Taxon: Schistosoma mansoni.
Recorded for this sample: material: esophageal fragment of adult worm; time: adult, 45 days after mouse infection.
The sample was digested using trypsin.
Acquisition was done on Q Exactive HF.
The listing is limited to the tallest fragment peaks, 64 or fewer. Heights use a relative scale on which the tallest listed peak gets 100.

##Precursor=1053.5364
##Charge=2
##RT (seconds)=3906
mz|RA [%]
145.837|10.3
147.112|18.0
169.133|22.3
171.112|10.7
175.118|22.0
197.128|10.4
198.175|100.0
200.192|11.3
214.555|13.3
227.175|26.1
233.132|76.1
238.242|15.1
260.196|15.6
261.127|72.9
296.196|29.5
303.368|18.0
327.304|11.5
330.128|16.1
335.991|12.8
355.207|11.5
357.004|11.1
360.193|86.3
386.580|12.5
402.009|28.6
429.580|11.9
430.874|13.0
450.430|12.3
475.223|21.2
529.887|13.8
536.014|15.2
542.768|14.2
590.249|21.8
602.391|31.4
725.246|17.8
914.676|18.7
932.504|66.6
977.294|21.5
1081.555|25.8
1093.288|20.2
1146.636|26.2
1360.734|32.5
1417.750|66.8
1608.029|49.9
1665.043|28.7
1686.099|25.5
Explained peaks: 147.11 [y1], 197.13 [b2-CH4SO], 227.18 [int. IL], 233.13 [a2], 260.20 [y2], 261.13 [b2], 296.20 [b3-CH4SO], 330.13 [int. VDD], 360.19 [b3], 475.22 [b4], 590.25 [b5], 602.39 [y6], 932.50 [y9], 1146.64 [y11], 1360.73 [y13], 1417.75 [y14]
Sequence: M(ox)LVDDVGDVTITNDGATILK (confidence 99%)
Theoretical neutral mass: 2105.0562 Da
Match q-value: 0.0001
Observed mass: 2105.058 Da